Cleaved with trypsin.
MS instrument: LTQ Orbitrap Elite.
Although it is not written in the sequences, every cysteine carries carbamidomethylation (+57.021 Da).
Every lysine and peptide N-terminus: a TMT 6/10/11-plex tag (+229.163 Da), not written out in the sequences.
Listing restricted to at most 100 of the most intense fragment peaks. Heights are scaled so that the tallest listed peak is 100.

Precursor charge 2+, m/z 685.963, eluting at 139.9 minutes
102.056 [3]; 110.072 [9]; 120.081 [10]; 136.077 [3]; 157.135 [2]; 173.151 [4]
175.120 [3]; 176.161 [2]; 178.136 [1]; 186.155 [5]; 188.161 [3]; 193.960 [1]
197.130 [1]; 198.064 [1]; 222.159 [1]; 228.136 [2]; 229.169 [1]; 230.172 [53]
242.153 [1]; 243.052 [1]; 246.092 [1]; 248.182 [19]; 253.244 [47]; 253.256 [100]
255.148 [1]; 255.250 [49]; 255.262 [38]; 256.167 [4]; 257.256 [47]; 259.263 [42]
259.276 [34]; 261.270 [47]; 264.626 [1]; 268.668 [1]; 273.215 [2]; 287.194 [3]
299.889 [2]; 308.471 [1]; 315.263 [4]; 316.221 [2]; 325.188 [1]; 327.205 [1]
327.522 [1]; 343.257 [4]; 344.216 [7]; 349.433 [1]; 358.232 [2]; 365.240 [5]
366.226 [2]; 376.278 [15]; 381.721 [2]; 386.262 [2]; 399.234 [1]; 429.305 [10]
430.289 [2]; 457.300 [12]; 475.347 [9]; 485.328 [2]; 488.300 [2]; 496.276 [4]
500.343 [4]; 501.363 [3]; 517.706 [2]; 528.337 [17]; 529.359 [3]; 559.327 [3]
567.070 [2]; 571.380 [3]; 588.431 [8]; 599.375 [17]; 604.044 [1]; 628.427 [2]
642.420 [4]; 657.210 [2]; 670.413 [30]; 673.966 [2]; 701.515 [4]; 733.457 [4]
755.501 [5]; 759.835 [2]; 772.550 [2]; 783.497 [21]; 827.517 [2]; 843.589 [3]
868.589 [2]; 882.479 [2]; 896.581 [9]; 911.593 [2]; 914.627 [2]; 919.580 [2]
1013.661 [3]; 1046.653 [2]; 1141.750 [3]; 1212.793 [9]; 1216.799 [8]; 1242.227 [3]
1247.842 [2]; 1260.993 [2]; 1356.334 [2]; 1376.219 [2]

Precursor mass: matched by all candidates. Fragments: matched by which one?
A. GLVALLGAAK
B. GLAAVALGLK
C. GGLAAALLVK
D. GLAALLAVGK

C, which is GGLAAALLVK.

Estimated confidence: near certain, 99%
Annotation: {"whole tag": 230.172, "int GLA": 242.153, "int LAA": 256.167, "b1": 287.194, "a2": 316.221, "int LAAA": 327.205, "b2": 344.216, "y1": 376.278, "a3": 429.305, "b3": 457.300, "y2": 475.347, "a4": 500.343, "b4": 528.337, "a5": 571.380, "y3": 588.431, "b5": 599.375, "a6": 642.420, "b6": 670.413, "y4": 701.515, "a7": 755.501, "y5": 772.550, "b7": 783.497, "y6": 843.589, "a8": 868.589, "b8": 896.581, "y7": 914.627}